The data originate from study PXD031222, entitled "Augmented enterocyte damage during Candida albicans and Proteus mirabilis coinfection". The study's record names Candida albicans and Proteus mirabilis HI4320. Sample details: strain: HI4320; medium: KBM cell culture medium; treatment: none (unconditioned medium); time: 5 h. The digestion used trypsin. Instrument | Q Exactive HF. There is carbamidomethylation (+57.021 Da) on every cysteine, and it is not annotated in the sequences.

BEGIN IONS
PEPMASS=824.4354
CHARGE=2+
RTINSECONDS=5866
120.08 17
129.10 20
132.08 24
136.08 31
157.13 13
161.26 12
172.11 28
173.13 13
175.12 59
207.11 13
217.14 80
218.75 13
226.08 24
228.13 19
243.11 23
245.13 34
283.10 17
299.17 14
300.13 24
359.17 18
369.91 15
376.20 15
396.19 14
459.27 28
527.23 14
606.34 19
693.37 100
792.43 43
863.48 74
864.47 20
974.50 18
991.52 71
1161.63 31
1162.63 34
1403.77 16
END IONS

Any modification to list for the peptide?
No modifications to list.

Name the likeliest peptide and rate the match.
- MLNQGLQAVSFGQVR, 99%

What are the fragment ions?
- y1+ +R, 175.12
- y4+ +GQV, 459.27
- y5+ +F, 606.34
- y6+ +S, 693.37
- y7+ +V, 792.43
- y8+ +A, 863.48
- y9+ +Q, 991.52
- y11+ +GL, 1161.63
- b2+ +ML, 245.13
- b3+ +N, 359.17
- y9-NH3+, 974.50
- b5-NH3+, 527.23
- a2+, 217.14
- int(LN), 228.13
- int(NQ), 243.11
- int(QGL), 299.17
- int(NQG), 300.13
- Imm-F, 120.08
- y11+ 13C, 1162.63